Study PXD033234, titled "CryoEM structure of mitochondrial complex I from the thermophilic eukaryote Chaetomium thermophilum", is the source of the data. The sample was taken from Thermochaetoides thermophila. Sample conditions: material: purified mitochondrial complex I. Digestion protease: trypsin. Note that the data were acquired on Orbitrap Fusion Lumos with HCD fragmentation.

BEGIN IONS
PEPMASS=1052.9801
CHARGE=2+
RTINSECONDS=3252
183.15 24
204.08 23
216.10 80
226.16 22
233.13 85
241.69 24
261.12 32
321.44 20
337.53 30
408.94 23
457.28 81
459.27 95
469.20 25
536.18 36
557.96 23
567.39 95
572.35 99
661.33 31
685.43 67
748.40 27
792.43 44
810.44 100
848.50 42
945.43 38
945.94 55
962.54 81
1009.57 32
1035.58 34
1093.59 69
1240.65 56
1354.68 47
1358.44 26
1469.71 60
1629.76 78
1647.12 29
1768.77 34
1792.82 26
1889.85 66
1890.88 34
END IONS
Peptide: SQPYC(cam)DNFMNYLLGNLR [99%]
Modifications: carbamidomethylation on C5; Error: -2.4 ppm; Intensity explained: 59%; Bond coverage: 12 of 16; From protein: Importin-95 (CTHT_0012280, G0S143); Location: 681-697; Measured neutral mass: 2103.946 Da; Order not fixed by the main ion series: S1-Q2, G14-R17
Annotation: 459.27 is y4 | 572.35 is y5 | 685.43 is y6 | 848.50 is y7 | 962.54 is y8 | 1093.59 is y9 | 1240.65 is y10 | 1354.68 is y11 | 1469.71 is y12 | 1629.76 is y13 | 1792.82 is y14 | 1889.85 is y15 | 945.43 is y15(2+) | 216.10 is b2 | 233.13 is int(PY-CO) | 261.12 is int(PY) | 536.18 is int(PYC(cam)D) | 945.94 is y15(2+) isotope